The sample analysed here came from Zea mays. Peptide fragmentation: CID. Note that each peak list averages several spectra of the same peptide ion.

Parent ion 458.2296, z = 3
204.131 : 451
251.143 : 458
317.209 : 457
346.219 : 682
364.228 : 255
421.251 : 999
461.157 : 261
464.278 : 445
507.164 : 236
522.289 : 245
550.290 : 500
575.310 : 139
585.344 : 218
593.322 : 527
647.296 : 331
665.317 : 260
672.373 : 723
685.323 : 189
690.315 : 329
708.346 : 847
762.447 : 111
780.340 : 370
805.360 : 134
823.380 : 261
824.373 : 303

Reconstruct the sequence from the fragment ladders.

The neutral mass is 1371.667 Da for the 3+ precursor at m/z 458.2296.

From a start of water plus a proton (19.018), the y ions read from the C-terminal end:
y2 204.131: +185.113 = a gap that fits G + K (order open)
y3 317.209: +113.078 = L/I
y4 464.278: +147.069 = F
y5 593.322: +129.044 = E
y6 708.346: +115.024 = D
y7 823.380: +115.034 = a mass that would fit D
Delta (MH+ - last y): 549.29 = an unassigned stretch

b ions, from the N-terminus, starting at a proton (1.007):
b2 251.143: +250.136 = a gap that fits H + L/I (order open)
b3 364.228: +113.085 = L/I
b4 421.251: +57.023 = G
b5 550.290: +129.039 = E
b6 665.317: +115.027 = a mass that would fit D
b7 780.340: +115.023 = D

Result: [250.136 Da]LGE[115.027 Da]DEFL[185.113 Da], incomplete where a mass is shown. Mass does not tell L from I, so L stands for either.

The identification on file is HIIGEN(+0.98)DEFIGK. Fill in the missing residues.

250.136 = HI (calculated 250.143)
115.027 = N(+0.98) (calculated 115.027)
185.113 = GK (calculated 185.116)
Its calculated mass is 1371.667 Da, and the precursor gives 1371.667.

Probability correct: 99%
Assigned peaks:
ion	m/z
y2	204.131
y3	317.209
y4	464.278
y5	593.322
y6	708.346
y7	823.380
b2	251.143
b3	364.228
b4	421.251
b5	550.290
b6	665.317
b7	780.340
y5-18	575.310
y7-18	805.360
b3-18	346.219
b6-18	647.296
a5	522.289
internal-N(+0.98)DEF	507.164